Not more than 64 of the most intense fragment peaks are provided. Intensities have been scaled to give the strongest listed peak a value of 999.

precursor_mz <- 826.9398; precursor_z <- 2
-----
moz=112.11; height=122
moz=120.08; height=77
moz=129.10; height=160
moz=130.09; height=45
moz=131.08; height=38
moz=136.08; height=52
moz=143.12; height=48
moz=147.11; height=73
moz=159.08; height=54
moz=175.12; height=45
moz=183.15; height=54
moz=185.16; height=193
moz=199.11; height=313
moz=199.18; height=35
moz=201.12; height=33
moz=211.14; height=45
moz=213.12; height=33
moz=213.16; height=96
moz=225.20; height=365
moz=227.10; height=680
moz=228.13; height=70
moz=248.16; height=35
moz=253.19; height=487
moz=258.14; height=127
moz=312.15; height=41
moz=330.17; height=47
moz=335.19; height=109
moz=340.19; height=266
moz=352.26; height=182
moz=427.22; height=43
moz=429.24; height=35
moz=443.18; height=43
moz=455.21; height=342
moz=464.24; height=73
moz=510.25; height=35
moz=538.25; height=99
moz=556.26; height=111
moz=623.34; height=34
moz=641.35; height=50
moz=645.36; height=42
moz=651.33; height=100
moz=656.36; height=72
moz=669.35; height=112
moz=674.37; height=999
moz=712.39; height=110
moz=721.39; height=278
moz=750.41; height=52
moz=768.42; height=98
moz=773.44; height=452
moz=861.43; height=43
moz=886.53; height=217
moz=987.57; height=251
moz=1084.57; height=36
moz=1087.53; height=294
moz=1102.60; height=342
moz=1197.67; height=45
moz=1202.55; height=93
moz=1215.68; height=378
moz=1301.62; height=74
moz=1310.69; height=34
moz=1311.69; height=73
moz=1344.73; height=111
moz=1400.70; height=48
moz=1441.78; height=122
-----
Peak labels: {"y1": 147.11, "y5": 645.36, "y7": 861.43, "y9": 1087.53, "y10": 1202.55, "y11": 1301.62, "y12": 1400.70, "b2": 253.19, "b3": 352.26, "y1-H2O": 129.10, "y1-NH3": 130.09, "y2-NH3": 258.14, "a1": 112.11, "a2": 225.20, "int(VDP)": 312.15, "int(DPET)": 443.18}
Putative IDs:
1. (+26)-LLVVDPETDEQLQK, probability 85%
2. something else, probability 15%
Monoisotopic mass: 1651.8669 Da
Mass error: -1.1 ppm
Bonds covered: 7 of 13
From protein: Na(+)/H(+) exchange regulatory cofactor NHE-RF1 (NHERF1, O14745)
Species: Homo sapiens
Observed mass: 1651.865 Da
Order not shown by the fragments: L1-L2, P6-E7, T8-D9, E10-Q13

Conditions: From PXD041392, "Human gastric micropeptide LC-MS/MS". Biological source: Homo sapiens. Conditions of this sample: extract: 3-10 kDa ultrafiltration fraction. The protease used was trypsin. The fragmentation method was HCD, and the measurements were made on Orbitrap Fusion Lumos.